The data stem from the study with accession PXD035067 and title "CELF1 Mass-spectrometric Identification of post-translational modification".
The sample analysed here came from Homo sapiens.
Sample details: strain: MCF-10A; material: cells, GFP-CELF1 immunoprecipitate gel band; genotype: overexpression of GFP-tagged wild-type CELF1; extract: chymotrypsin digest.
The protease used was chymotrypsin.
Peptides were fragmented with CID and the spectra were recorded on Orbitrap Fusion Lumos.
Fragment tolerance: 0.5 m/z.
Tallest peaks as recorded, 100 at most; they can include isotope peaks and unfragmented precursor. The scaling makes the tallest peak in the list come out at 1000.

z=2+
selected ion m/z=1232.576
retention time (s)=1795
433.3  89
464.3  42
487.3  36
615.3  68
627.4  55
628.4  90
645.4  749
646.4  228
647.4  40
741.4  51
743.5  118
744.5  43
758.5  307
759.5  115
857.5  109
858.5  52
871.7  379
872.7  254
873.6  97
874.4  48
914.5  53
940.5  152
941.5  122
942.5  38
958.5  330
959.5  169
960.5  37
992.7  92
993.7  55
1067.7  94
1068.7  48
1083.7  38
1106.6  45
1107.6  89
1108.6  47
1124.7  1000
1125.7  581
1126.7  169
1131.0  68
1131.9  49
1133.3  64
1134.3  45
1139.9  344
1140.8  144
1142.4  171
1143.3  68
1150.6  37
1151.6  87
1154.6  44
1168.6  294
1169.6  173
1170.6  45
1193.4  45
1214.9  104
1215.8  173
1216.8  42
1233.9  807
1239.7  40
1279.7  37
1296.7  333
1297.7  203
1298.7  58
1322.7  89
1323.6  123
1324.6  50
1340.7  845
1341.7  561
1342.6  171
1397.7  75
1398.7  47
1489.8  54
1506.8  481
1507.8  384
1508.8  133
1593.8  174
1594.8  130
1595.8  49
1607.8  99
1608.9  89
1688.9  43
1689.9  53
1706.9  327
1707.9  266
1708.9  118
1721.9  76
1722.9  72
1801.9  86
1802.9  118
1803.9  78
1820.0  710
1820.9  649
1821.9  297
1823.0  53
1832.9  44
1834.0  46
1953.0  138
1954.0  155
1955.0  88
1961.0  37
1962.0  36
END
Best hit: ADHYQQNTPIGDGPVLLPDNHY
Conf.: 0.99
Elemental formula: C109H158N30O36; Calculated monoisotopic mass: 2463.1455 Da; Share of listed intensity explained: 77%; Backbone bonds with an ion: 15 of 21; Organism: Aequorea victoria; Precursor neutral mass: 2463.137 Da
Peak labels:
ion	m/z
y10	1124.7
b12	1340.7
y5	645.4
b17	1820.0
b17 isotope	1820.9
y10 isotope	1125.7
b12 isotope	1341.7
y14	1506.8
y14 isotope	1507.8
y7	871.7
y20²⁺	1139.9
y12	1296.7
b8	958.5
b16	1706.9
y6	758.5
b10	1168.6
b16 isotope	1707.9
y7 isotope	872.7
y5 isotope	646.4
y12 isotope	1297.7
b15	1593.8
b10 isotope	1169.6
b21²⁺	1142.4
b8 isotope	959.5
b8-H2O	940.5
b15 isotope	1594.8
b12-NH3	1323.6
b6	743.5
b17-NH3	1802.9
y6 isotope	759.5
b7	857.5
y15	1607.8
y9	1067.7
y5-NH3	628.4
y10-NH3	1107.6
y15 isotope	1608.9
y3	433.3
b12-H2O	1322.7
b10-NH3	1151.6
b17-H2O	1801.9
b17-NH3 isotope	1803.9
y16	1721.9
b13	1397.7
y16 isotope	1722.9
b5	615.3
y5-H2O	627.4
y14-NH3	1489.8
b16-NH3	1689.9
b7 isotope	858.5
y6-NH3	741.4
b12-NH3 isotope	1324.6
y9 isotope	1068.7
y10-NH3 isotope	1108.6
b13 isotope	1398.7
y17-NH3 isotope	1834.0
y10-H2O	1106.6
y17-NH3	1832.9
b6 isotope	744.5
b16-H2O	1688.9
y11	1239.7
b10-H2O	1150.6
y18-NH3	1961.0
y12-NH3	1279.7
y18-NH3 isotope	1962.0
b4	487.3